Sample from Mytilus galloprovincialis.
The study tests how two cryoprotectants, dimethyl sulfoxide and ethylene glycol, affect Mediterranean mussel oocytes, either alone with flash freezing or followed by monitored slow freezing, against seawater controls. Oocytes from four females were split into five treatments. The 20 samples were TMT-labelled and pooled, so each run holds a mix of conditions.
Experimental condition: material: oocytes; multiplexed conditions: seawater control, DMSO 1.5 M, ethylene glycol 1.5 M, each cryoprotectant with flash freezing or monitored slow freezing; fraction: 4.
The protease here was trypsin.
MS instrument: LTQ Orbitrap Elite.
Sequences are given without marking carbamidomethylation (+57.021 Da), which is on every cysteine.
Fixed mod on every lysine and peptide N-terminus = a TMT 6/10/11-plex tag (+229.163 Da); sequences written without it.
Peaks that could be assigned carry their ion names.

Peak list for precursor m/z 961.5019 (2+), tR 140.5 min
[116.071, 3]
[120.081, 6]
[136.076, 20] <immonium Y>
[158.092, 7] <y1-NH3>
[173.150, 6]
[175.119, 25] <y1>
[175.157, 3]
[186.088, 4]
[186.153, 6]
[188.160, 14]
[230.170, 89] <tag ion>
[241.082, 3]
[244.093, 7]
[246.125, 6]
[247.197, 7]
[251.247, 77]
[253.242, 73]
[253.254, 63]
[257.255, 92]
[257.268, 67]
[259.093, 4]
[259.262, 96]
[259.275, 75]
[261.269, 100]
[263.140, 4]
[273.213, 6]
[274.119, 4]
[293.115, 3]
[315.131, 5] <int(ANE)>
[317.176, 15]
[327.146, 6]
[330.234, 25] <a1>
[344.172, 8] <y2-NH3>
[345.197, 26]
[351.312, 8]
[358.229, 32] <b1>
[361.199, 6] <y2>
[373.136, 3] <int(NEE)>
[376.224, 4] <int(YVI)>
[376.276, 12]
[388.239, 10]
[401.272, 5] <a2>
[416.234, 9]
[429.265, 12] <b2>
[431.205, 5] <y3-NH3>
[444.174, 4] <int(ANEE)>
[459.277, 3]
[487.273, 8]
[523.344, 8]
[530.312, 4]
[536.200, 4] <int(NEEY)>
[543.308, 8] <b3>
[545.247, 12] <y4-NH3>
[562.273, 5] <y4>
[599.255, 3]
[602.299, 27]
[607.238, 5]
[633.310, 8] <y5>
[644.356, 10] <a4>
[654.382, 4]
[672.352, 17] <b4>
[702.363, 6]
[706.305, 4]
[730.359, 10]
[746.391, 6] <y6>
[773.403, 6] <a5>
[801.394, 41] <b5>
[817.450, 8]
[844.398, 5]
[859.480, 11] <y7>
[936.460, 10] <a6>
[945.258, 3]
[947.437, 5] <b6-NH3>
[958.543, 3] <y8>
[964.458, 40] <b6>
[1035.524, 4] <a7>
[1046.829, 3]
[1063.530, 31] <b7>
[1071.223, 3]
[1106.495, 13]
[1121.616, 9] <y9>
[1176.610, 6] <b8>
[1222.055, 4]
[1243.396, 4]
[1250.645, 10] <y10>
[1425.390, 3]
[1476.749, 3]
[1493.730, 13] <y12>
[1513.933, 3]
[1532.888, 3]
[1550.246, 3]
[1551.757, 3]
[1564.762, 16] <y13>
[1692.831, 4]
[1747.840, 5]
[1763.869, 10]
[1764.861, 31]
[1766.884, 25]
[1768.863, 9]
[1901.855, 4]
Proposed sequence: QANEEYVILANSWR - 99%
Chemical formula: C83[13C]4H133N22[15N]O26
Precursor mass error: -0.2 ppm
Intensity explained: 33%
Bonds covered: 12 of 13
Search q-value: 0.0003
Protein: Oligosaccharyltransferase complex subunit gamma (MGAL_10B039783, A0A8B6DQT8)
Position in protein: 92-105
Precursor neutral mass: 1920.989 Da